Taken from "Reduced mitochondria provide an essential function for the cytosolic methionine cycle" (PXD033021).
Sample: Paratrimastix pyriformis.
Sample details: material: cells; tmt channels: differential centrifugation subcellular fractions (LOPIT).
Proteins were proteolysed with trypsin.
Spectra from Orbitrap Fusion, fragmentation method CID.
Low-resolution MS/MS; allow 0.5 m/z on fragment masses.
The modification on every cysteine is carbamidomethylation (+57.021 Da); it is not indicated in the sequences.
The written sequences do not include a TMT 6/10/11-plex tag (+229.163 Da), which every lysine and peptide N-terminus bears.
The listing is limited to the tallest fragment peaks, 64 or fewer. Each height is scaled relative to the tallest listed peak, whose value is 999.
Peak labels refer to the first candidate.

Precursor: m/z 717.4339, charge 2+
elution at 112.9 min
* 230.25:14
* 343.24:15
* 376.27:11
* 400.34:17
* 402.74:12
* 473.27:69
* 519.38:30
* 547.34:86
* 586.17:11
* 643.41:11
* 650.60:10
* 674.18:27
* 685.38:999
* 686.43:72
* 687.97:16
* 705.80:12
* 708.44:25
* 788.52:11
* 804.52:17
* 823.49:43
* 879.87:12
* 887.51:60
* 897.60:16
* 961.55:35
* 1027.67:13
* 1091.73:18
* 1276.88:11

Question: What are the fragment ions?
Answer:
y1: 376.27
y2: 473.27
y6: 887.51
b1: 343.24
b3: 547.34
b7: 961.55
a3: 519.38
precursor-H2O^2: 708.44

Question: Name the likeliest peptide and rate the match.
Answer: LGFPM(ox)GLPK (prob. 99%)

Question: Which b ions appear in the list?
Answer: b1, b3 and b7.

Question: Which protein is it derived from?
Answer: YeeE/YedE family protein (PAPYR_10562, A0ABQ8U5M0), residues 80 to 88.